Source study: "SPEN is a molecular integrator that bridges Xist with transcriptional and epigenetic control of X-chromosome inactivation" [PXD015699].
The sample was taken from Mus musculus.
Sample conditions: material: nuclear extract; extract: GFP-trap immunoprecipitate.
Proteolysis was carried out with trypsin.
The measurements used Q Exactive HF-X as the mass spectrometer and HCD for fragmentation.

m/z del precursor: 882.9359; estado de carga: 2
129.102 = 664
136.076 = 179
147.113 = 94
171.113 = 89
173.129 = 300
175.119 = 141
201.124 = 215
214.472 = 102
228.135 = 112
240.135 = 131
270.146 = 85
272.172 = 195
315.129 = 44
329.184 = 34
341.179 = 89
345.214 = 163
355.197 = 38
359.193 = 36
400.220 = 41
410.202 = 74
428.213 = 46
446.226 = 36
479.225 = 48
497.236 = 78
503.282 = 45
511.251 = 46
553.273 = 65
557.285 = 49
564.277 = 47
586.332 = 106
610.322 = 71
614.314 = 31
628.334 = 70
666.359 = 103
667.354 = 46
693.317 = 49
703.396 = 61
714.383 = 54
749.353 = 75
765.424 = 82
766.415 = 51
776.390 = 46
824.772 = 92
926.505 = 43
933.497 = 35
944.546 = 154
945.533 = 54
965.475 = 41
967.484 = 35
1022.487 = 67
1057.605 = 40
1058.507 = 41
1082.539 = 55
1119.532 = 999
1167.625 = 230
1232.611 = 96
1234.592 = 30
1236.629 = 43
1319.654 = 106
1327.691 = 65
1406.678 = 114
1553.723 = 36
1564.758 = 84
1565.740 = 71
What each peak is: immonium Y at 136.076 | a(2) at 173.129 | y(1) at 175.119 | b(2) at 201.124 | b(3)-H2O at 270.146 | y(2) at 272.172 | b(4)-H2O at 341.179 | b(4) at 359.193 | b(5)-H2O at 428.213 | b(5) at 446.226 | y(4) at 564.277 | b(7)-H2O at 628.334 | y(5) at 693.317 | y(8) at 1022.487 | y(9) at 1119.532 | y(10) at 1232.611 | y(11) at 1319.654 | y(12) at 1406.678 | y(14) at 1564.758
Likeliest peptide: TVSASSLPSLEEYEPR
Chance of being right: 0.99
Runners-up: none close
Modified residues: none; Bond coverage: 10 of 15; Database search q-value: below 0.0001; Taxon: Mus musculus